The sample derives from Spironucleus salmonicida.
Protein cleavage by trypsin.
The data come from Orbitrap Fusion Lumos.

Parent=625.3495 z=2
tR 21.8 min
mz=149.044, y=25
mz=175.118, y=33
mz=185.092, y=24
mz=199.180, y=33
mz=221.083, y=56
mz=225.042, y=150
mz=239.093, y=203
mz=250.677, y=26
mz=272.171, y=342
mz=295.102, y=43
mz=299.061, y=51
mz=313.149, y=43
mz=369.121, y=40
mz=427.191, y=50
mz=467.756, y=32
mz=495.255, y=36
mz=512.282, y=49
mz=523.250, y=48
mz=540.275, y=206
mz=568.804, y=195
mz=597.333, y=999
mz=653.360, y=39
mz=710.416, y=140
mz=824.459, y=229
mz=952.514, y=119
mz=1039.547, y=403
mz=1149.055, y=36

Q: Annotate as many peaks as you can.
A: 175.118 is y1 +R; 272.171 is y2 +P; 597.333 is y5 +PVE; 710.416 is y6 +I; 824.459 is y7 +N; 952.514 is y8 +Q; 1039.547 is y9 +S; 568.804 is y10++ +P; 540.275 is b5; 653.360 is b6 +I; 467.756 is y8-H2O++; 523.250 is b5-NH3; 512.282 is a5; 185.092 is PS internal; 313.149 is PSQ internal; 427.191 is PSQN internal

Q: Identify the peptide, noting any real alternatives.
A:
#1 LPSQNIPVEPR: almost certain, 99%

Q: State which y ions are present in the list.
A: y1, y2, y5, y6, y7, y8, y9 and y10.

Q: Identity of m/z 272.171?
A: The ion y2 accounts for m/z 272.171: the last 2 residues (PR), charge 1+.